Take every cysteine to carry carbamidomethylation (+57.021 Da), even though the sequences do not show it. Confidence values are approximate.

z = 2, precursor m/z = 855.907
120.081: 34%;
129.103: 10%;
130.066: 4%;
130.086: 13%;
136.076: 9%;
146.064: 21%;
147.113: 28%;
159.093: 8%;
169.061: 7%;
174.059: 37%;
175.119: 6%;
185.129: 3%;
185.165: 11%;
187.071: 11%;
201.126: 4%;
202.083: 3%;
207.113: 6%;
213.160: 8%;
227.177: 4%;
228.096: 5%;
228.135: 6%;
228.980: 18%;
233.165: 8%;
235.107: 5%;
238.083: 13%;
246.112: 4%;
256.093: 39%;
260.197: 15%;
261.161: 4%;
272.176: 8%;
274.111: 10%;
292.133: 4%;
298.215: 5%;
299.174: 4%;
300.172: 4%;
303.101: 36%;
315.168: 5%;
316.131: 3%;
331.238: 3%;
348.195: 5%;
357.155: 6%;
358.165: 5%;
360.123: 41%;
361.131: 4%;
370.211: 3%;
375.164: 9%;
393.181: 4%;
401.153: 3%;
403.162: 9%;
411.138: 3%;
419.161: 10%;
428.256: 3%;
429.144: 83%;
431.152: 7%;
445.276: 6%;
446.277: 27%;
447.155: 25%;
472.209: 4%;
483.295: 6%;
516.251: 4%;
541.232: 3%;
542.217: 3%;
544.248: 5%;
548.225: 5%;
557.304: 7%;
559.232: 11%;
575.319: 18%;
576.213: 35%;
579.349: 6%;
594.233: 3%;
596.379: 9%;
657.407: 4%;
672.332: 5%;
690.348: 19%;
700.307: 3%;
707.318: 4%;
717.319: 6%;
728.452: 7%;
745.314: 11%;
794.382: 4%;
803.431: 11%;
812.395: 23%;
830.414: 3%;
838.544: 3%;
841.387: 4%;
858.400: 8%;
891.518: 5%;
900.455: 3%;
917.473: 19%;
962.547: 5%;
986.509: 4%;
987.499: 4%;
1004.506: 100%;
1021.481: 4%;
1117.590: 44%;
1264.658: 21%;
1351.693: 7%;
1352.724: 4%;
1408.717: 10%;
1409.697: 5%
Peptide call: (ac)-MEGSFISNLDEWIK - 0.99
Modified residues: acetylation on the N-terminus
Chemical formula: C77H115N17O25S
Share of listed intensity explained: 67%
Cleavages seen: 13 of 13
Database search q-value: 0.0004
Measured neutral mass: 1709.799 Da
Residues the ladder does not order: none
Assigned peaks:
147.11,y1
260.20,y2
446.28,y3
575.32,y4
690.35,y5
803.43,y6
917.47,y7
1004.51,y8
1117.59,y9
1264.66,y10
1351.69,y11
1408.72,y12
174.06,b1
303.10,b2
360.12,b3
447.16,b4
129.10,y1-H2O
130.09,y1-NH3
557.30,y4-H2O
672.33,y5-H2O
900.46,y7-NH3
429.14,b4-H2O
576.21,b5-H2O
146.06,a1
419.16,a4
169.06,int(EG-H2O)
187.07,int(EG)
201.13,int(IS)
202.08,int(SN)
207.11,int(SF-CO)
228.14,int(NL)
233.17,int(FI-CO)
235.11,int(SF)
261.16,int(FI)
272.18,int(WI-CO)
300.17,int(WI)
315.17,int(ISN)
316.13,int(EW)
348.20,int(SFI)
120.08,imm F
159.09,imm W

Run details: enzyme=trypsin. The instrument in this experiment was Orbitrap Exploris 480; ions were fragmented by HCD.